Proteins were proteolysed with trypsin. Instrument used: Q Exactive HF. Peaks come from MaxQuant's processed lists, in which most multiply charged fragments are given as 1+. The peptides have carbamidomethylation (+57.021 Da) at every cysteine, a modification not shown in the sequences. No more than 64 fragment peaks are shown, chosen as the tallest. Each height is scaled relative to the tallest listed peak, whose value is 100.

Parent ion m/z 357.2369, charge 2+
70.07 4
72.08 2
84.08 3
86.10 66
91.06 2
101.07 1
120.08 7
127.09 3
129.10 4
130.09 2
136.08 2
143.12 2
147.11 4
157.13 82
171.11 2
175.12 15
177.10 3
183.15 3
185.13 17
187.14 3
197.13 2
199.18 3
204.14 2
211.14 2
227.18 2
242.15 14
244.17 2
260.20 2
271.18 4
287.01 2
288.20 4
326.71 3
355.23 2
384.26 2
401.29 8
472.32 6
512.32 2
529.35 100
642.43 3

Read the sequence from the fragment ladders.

Neutral mass 712.459 Da (precursor m/z 357.2369, 2+).

Stepping through the y ions from the C-terminus, beginning from water plus a proton (19.018):
y1 175.12: +156.10 = R
y2 288.20: +113.08 = L/I
y3 401.29: +113.09 = L/I
y4 472.32: +71.03 = A
y5 529.35: +57.03 = G
y6 642.43: +113.08 = L/I
The gap from the last y ion to the whole peptide (MH+) is 71.04, which corresponds to A

b ions, from the N-terminus, starting at a proton (1.007):
b2 185.13: +184.12 = a gap that fits A + L/I (order open)
b3 242.15: +57.02 = G

Matched peptide: ALGALIR. Calculated mass: 712.460 Da. The mass differences alone cannot distinguish L from I.

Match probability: 0.98
Ions assigned: imm(L/I) = 86.10, internal LG-CO = 143.12, a2 = 157.13, internal LG = 171.11, y1 = 175.12, b2 = 185.13, internal LI-CO = 199.18, internal LI = 227.18, b3 = 242.15, y2-NH3 = 271.18, y2 = 288.20, internal LGAL = 355.23, y3-NH3 = 384.26, y3 = 401.29, y4 = 472.32, y5-NH3 = 512.32, y5 = 529.35, y6 = 642.43